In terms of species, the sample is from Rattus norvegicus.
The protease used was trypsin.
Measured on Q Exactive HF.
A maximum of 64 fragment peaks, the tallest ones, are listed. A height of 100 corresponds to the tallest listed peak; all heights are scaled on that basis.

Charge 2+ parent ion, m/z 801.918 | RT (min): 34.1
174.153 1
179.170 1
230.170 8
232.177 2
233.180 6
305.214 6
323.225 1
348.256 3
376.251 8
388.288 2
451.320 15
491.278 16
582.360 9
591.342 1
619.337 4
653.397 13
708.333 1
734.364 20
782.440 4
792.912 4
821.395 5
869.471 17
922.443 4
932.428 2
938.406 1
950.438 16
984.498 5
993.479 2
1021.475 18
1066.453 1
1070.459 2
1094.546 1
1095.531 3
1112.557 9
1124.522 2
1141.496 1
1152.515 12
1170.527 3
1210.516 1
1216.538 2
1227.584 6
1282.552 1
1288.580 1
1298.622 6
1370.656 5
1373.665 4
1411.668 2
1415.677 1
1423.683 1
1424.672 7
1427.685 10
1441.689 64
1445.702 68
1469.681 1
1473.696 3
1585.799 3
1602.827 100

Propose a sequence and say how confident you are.
[TMTpro]-ADQDSEAMK[TMTpro]
Match probability: 0.99

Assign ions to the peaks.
{"1602.827": "precursor", "734.364": "b4", "1021.475": "b7", "869.471": "y5", "950.438": "b6", "491.278": "b2", "451.320": "y1", "653.397": "y3", "1152.515": "b8", "582.360": "y2", "1112.557": "y7", "376.251": "b1", "1227.584": "y8", "305.214": "cleaved tag", "984.498": "y6", "821.395": "b5", "619.337": "b3", "782.440": "y4", "792.912": "precursor-H2O²⁺", "922.443": "a6", "1095.531": "y7-NH3", "348.256": "a1", "993.479": "a7", "932.428": "b6-H2O", "1124.522": "a8", "1094.546": "y7-H2O", "591.342": "a3"}

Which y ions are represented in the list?
y1, y2, y3, y4, y5, y6, y7 and y8.